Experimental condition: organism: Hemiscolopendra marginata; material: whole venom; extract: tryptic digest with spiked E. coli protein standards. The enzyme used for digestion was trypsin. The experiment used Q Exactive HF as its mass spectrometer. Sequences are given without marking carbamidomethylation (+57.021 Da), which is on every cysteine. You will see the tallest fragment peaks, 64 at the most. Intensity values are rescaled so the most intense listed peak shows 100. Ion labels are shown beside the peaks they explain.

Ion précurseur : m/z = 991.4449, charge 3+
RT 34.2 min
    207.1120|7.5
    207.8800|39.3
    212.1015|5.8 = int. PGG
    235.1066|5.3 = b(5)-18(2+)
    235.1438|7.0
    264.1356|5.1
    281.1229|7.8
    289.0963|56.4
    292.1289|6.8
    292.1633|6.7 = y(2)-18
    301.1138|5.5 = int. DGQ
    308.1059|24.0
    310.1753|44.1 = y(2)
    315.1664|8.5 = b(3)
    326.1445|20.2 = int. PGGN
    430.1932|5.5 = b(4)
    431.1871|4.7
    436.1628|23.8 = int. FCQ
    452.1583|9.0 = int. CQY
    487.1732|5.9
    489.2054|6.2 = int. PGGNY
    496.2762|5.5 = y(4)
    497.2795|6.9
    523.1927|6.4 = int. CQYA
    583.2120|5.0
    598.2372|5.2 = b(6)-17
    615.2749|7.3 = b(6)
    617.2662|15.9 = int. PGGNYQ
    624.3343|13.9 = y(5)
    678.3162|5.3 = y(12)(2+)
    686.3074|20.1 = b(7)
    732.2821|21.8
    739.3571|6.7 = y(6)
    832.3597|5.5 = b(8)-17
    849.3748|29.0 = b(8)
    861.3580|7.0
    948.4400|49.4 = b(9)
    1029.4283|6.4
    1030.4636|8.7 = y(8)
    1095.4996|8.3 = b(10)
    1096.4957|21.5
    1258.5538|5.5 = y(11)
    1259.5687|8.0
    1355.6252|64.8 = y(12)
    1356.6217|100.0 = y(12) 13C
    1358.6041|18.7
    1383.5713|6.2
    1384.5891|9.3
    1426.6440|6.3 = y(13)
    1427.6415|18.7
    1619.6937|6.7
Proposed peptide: KADDGQAYVFCQYAPGGNYQDQSVYK 0.99
Modifications: only the fixed ones; Error: +1.5 ppm; Intensity explained: 63%; Cleavages seen: 15 of 25; Protein: Cysteine-rich venom protein (A0A646QDZ6); Protein positions: 166-191; Precursor neutral mass: 2971.313 Da; Order not shown by the fragments: K1-D3, G5-Q6, C11-Y13, G16-N18, Y19-Q20, S23-V24, Y25-K26